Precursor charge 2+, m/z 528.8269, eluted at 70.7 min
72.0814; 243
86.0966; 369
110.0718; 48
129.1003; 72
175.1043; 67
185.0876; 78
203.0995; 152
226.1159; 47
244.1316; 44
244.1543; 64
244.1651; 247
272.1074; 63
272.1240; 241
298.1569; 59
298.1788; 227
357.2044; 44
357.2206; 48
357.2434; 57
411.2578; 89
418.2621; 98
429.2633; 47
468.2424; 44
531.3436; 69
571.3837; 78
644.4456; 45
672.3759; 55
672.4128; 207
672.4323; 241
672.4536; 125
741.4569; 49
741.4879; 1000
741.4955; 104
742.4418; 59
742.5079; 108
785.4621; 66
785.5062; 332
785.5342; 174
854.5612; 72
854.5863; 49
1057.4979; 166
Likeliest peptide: TTIPILTGLK
Est. probability: 0.99
Mods: none
Calculated monoisotopic mass: 1055.6590 Da
Error: -18.7 ppm
Matched intensity: 40%
Backbone bonds with an ion: 4 of 9
Neutral mass: 1055.639 Da
Annotated peaks: {"741.4879": "y7", "86.0966": "L/I immonium", "298.1788": "b3-H2O", "203.0995": "b2", "418.2621": "y4", "185.0876": "b2-H2O", "854.5612": "y8", "129.1003": "y1-H2O", "531.3436": "y5", "175.1043": "a2"}

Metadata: Experimental condition: organism: Lactobacillus reuteri; strain: ATCC 23272; material: cell pellet; time: 60 h growth; medium: MRS broth, anaerobic. Proteins were digested with trypsin. Instrument used: TripleTOF 5600.